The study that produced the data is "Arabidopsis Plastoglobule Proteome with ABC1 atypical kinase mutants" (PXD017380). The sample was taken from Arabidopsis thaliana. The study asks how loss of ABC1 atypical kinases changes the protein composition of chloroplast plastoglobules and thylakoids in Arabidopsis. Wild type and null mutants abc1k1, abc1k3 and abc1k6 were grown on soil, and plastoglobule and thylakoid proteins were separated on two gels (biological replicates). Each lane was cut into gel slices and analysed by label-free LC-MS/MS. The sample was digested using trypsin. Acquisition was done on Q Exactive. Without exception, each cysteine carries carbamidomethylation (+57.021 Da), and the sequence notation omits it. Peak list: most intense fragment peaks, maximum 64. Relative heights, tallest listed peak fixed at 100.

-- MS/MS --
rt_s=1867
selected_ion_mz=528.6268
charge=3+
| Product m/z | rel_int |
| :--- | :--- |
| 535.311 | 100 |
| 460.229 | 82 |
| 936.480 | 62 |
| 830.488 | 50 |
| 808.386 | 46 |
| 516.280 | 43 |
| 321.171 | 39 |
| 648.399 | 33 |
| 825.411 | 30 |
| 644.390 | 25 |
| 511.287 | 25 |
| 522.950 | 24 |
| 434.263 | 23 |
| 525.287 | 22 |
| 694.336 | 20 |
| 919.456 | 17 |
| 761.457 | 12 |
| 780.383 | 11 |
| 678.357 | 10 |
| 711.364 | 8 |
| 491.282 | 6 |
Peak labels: y4 at 434.263, y5 +T at 535.311, y6 +I at 648.399, b6 at 694.336, b7 +N at 808.386, b8 +K at 936.480, b9^2 +I at 525.287, b8-17 at 919.456, b8-17^2 at 460.229, b9-18^2 at 516.280, a7 at 780.383, precursor-17^3 at 522.950
Best candidate: LLNSIENKITLSSK with an aluminium ion in place of three protons (+23.958 Da) (unlocalised) 40%; or something else 60%